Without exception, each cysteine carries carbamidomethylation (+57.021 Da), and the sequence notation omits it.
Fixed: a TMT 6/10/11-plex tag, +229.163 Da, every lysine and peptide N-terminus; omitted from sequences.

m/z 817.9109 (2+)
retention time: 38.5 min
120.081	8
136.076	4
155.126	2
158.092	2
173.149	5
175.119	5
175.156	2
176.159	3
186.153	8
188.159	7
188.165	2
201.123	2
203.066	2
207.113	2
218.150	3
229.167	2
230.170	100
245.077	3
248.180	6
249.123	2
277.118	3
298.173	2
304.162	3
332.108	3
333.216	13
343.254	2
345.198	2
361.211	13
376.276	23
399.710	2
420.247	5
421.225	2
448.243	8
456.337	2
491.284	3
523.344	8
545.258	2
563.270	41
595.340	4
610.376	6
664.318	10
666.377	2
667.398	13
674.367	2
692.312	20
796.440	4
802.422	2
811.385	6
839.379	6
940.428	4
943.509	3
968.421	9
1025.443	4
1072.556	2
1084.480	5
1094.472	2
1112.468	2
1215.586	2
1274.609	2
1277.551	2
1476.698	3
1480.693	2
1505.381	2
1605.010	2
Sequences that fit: {"MSDEFEGSFK": "99%"}
Calculated mass: 1633.8064 Da
Precursor mass error: +0.5 ppm
Cleavages seen: 9 of 9
Species: Rattus norvegicus
Observed mass: 1633.807 Da
What each peak is: 376.276 is y1 | 523.344 is y2 | 610.376 is y3 | 667.398 is y4 | 796.440 is y5 | 943.509 is y6 | 1072.556 is y7 | 1274.609 is y9 | 361.211 is b1 | 448.243 is b2 | 563.270 is b3 | 692.312 is b4 | 839.379 is b5 | 968.421 is b6 | 1025.443 is b7 | 1112.468 is b8 | 545.258 is b3-H2O | 1094.472 is b8-H2O | 333.216 is a1 | 420.247 is a2 | 664.318 is a4 | 811.385 is a5 | 940.428 is a6 | 1084.480 is a8 | 203.066 is int SD | 245.077 is int DE | 249.123 is int EF-CO | 277.118 is int EF | 332.108 is int SDE | 120.081 is imm. F | 230.170 is tag ion

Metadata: The biological source of the sample is Rattus norvegicus. Experimental condition: material: whole brain. The peptides result from digestion with trypsin. For these measurements the instrument was Orbitrap Fusion and fragmentation was done by HCD.